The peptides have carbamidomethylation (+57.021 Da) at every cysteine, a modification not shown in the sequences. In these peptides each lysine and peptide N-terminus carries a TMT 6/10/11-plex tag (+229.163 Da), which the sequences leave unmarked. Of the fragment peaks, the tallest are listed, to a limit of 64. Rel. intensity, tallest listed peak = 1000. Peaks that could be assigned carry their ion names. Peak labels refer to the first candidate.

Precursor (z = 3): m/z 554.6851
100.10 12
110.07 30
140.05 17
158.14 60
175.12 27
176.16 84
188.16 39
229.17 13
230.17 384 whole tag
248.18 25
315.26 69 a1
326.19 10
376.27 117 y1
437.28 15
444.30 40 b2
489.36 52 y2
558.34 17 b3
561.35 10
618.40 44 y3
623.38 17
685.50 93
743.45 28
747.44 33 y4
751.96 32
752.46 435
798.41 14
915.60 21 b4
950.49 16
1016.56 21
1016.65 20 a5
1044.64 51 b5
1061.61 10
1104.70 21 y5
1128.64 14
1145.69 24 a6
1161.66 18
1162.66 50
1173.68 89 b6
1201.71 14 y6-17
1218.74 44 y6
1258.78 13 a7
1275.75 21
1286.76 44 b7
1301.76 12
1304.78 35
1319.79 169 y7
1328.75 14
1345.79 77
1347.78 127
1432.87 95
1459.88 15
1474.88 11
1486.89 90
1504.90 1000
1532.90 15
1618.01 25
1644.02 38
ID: ITNKEEIK 99%
PTMs: only the fixed ones; Explained intensity: 32%; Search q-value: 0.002; Organism: Nematostella vectensis; Residues whose order the peaks leave open: none

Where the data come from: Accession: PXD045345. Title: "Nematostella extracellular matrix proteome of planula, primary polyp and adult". The origin of the sample is Nematostella vectensis. Conditions of this sample: material: decellularized mesoglea (extracellular matrix). Proteolytic enzyme: trypsin. What were the spectra measured on? Q Exactive.